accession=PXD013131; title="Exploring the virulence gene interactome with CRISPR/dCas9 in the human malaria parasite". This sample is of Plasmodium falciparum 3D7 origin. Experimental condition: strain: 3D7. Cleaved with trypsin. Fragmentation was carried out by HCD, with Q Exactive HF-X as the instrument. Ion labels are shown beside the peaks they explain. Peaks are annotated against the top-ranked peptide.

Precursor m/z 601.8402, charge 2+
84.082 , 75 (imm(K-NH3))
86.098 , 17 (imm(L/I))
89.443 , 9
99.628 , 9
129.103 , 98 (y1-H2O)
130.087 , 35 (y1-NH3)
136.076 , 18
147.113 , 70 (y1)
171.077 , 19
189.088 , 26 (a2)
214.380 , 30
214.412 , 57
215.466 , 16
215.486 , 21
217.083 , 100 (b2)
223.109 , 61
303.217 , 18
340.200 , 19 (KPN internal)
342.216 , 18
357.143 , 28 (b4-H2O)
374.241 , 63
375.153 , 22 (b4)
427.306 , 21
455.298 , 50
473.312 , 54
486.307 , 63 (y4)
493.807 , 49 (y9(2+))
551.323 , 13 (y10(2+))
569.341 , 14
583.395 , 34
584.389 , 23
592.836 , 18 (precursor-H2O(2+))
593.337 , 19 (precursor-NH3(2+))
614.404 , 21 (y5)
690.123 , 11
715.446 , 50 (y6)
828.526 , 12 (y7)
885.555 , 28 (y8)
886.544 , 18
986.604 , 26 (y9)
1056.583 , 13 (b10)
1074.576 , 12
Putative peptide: TDTGLTKPNKK, probability 99%
Modified residues: none
Precursor mass error: -0.7 ppm
Matched intensity: 58%
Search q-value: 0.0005
Taxon: Plasmodium falciparum
Order not fixed by the main ion series: P8-K10